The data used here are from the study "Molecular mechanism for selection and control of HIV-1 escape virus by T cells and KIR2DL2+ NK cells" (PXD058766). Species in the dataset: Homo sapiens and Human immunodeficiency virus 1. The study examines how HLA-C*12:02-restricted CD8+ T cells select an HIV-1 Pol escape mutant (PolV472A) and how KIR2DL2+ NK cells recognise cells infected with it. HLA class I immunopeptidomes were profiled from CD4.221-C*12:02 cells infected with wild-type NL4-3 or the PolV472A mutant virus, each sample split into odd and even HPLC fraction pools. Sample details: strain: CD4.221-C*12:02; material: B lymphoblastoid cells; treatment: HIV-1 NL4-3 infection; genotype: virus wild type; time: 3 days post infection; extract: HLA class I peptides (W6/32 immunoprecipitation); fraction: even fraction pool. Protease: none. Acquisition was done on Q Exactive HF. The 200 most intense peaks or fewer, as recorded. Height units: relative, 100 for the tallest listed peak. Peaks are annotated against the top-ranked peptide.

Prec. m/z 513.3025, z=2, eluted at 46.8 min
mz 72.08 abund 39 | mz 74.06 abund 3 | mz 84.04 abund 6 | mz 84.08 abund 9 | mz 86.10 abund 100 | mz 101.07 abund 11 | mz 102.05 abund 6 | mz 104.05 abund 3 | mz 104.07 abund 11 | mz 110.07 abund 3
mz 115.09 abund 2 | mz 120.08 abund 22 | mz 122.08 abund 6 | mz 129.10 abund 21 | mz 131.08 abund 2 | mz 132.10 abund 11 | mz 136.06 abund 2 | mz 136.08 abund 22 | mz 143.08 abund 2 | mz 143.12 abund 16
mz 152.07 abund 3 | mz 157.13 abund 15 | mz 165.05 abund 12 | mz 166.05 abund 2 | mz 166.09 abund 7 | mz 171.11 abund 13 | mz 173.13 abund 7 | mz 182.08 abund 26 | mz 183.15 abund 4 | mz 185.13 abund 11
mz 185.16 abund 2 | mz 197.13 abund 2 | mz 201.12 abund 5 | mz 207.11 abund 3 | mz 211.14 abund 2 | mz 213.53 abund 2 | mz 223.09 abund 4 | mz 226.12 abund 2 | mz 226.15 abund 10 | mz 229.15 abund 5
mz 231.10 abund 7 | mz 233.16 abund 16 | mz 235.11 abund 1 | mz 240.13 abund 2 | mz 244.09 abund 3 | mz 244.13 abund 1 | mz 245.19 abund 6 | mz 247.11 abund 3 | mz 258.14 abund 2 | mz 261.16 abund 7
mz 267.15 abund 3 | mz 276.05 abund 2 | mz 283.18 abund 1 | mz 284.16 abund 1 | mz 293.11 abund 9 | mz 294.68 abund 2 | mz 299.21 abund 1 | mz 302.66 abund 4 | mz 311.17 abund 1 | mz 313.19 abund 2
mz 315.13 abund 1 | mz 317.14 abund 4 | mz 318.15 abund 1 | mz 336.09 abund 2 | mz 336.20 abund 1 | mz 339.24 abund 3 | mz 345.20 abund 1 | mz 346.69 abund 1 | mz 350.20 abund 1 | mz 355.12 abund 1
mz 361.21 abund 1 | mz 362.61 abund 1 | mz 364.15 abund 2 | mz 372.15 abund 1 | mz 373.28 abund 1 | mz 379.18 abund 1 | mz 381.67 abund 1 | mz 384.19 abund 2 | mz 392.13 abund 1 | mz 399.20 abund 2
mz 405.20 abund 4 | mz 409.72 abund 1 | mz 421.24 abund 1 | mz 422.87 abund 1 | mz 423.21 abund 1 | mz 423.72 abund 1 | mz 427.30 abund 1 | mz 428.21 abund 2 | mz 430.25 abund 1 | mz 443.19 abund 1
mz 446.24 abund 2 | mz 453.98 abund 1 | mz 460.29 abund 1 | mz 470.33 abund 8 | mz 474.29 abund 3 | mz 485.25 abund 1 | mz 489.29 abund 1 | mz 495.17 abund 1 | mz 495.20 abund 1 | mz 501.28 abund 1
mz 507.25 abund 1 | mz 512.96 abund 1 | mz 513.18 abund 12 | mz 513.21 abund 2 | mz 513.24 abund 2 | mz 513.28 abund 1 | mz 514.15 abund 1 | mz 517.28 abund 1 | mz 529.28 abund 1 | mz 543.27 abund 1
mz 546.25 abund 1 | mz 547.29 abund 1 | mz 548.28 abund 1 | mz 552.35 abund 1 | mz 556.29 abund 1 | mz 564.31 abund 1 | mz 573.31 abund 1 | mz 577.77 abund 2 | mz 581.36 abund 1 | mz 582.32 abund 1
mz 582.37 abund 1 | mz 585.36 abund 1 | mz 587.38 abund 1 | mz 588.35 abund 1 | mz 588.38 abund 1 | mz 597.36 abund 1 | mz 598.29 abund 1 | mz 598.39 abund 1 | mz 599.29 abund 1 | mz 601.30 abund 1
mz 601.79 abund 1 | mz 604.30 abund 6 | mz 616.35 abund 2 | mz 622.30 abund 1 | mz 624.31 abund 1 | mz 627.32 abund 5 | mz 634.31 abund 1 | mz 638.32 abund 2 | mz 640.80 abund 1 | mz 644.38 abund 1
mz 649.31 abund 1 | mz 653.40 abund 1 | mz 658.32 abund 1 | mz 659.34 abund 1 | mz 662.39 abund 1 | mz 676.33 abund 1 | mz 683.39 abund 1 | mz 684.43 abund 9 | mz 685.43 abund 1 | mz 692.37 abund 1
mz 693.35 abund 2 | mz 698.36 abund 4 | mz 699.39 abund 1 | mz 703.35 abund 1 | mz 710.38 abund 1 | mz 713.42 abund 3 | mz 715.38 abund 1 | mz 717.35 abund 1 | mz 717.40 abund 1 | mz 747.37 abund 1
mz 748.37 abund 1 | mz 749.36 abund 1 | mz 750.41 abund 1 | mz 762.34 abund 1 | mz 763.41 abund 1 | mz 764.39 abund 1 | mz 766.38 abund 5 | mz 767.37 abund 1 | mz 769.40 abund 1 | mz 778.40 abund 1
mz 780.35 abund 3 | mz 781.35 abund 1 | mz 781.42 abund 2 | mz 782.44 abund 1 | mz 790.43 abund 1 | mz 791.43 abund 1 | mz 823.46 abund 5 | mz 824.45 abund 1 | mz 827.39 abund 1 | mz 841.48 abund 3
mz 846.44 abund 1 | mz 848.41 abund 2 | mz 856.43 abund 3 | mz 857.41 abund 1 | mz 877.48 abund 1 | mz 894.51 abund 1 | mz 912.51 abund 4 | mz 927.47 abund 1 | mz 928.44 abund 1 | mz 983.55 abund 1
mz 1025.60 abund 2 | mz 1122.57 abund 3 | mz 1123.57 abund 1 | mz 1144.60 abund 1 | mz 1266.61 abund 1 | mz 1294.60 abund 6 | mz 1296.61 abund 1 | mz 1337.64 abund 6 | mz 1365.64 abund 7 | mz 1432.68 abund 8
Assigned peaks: 84.04 [imm. Q-NH3]; 84.08 [imm. K-NH3]; 86.10 [imm. L/I]; 101.07 [imm. Q]; 132.10 [y1]; 157.13 [a2]; 185.13 [b2]; 245.19 [y2]; 313.19 [b3]; 315.13 [int AQD]; 339.24 [int PKI]; 372.15 [int QDQ]; 373.28 [y3]; 421.24 [y7(2+)]; 428.21 [b4]; 443.19 [int AQDQ]; 470.33 [y4]; 581.36 [y5-NH3]; 582.37 [y5-NH3 M+1]; 598.39 [y5]; 713.42 [y6]; 763.41 [b7-H2O]; 764.39 [b7-NH3]; 781.42 [b7]; 823.46 [y7-H2O]; 824.45 [y7-NH3]; 841.48 [y7]; 877.48 [b8-NH3]; 894.51 [b8]; 912.51 [y8]; 1025.60 [prec]
Interpretation: IAQDQPKIL
Posterior probability: 0.99
Monoisotopic mass: 1024.5917 Da | Share of listed intensity explained: 29% | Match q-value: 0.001 | Source protein: Protein FAM78A (FAM78A, Q5JUQ0) | Protein positions: 235-243 | Organism: Homo sapiens | Stretches of unproven order: none